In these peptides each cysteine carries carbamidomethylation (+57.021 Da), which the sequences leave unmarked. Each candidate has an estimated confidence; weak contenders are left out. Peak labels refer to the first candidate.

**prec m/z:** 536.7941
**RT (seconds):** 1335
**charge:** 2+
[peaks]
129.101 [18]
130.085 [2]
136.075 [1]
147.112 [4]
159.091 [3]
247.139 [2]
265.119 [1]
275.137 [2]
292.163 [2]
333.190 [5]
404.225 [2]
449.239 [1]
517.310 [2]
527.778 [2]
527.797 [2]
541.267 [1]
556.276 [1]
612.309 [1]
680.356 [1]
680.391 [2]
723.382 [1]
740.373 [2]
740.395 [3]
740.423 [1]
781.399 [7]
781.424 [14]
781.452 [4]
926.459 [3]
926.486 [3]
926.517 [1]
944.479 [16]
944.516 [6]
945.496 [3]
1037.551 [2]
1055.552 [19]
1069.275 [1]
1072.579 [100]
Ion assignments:
- 147.112: y1 +K
- 333.190: y2 +W
- 404.225: y3 +A
- 517.310: y4 +L
- 781.424: y6 +TY
- 944.479: y7 +Y
- 292.163: b2 +KY
- 556.276: b4 +TY
- 740.395: b6 +LA
- 926.486: b7 +W
- 129.101: y1-H2O
- 130.085: y1-NH3
- 275.137: b2-NH3
- 527.797: prec-H2O 2+
- 1072.579: prec
- 449.239: int TYLA
- 136.075: immonium Y
- 159.091: immonium W
Top candidate: KYTYLAWK
Match probability: 99%
Modified residues: none; Chemical formula: C54H77N11O12; Monoisotopic mass: 1071.5753 Da; Explained intensity: 75%; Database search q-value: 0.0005; Protein's organism: Opisthorchis viverrini; Residues whose order the peaks leave open: T3-Y4

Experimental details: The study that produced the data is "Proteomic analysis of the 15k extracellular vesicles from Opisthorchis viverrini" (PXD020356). Sample: Opisthorchis viverrini. Sample conditions: material: extracellular vesicles pelleting at 15,000 g (microvesicles); extract: EV cargo (luminal) proteins. The proteins had been digested by trypsin. The instrument in this experiment was TripleTOF 6600.